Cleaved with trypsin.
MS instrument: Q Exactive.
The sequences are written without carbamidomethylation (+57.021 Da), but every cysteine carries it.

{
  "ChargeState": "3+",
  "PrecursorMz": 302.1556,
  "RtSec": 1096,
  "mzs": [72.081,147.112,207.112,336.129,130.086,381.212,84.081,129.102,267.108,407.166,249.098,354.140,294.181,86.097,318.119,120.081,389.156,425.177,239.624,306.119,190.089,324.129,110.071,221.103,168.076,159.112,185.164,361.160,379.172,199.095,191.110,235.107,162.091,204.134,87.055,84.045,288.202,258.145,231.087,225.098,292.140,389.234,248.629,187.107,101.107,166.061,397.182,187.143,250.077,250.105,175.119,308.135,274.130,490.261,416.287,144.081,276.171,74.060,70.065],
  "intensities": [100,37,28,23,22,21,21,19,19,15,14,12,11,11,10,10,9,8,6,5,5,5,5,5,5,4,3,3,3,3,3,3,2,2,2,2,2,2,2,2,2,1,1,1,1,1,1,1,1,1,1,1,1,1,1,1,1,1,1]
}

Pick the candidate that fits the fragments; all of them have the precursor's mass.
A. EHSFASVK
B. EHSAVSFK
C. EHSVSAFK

Option: B; peptide: EHSAVSFK. Looking at matched b and y ions, we get 4 for A, 8 for B and 5 for C.

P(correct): 0.99
Explained peaks: immonium V 72.081, y1²⁺ 74.060, immonium E-H2O 84.045, immonium K-NH3 84.081, immonium K 101.107, immonium H 110.071, immonium F 120.081, y1-H2O 129.102, y1-NH3 130.086, y1 147.112, VS-CO internal 159.112, VS internal 187.107, y3²⁺ 191.110, SF-CO internal 207.112, HS internal 225.098, SF internal 235.107, b2-H2O 249.098, SAV internal 258.145, b2 267.108, y2-H2O 276.171, y2 294.181, b3-H2O 336.129, b3 354.140, y3 381.212, a4 397.182, b4-H2O 407.166, b4 425.177